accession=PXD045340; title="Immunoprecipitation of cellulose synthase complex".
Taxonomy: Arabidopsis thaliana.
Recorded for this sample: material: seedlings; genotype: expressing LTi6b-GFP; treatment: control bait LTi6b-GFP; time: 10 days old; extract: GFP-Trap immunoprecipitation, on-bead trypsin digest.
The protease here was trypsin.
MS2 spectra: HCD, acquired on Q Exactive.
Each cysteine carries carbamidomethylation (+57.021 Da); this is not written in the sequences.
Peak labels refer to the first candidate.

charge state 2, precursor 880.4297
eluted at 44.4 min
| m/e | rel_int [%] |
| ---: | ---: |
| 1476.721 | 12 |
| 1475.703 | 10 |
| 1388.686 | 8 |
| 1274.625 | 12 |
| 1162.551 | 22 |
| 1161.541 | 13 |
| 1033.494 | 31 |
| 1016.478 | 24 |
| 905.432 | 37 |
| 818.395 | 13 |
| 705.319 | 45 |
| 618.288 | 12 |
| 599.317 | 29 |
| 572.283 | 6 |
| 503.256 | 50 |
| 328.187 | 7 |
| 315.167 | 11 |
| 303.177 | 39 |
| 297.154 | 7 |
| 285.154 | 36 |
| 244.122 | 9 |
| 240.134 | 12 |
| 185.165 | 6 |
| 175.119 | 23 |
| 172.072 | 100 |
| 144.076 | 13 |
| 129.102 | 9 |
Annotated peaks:
- y1, 175.119
- y2, 303.177
- y4, 503.256
- y5, 618.288
- y6, 705.319
- y7, 818.395
- y8, 905.432
- y9, 1033.494
- y10, 1161.541
- y11, 1274.625
- y12, 1388.686
- y13, 1475.703
- b1, 172.072
- b2, 285.154
- b5, 599.317
- y9-NH3, 1016.478
- y10-H2O++, 572.283
- a1, 144.076
- internal ISN-H2O, 297.154
- internal ISN, 315.167
Best candidate: (+43.01)-QISNLQQSISDAEQR
Posterior probability: 90%
Mods: carbamylation on the N-terminus; Formula: C70H118N24O29; Backbone bonds with an ion: 13 of 14; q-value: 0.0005; Organism: Homo sapiens; Neutral mass: 1758.845 Da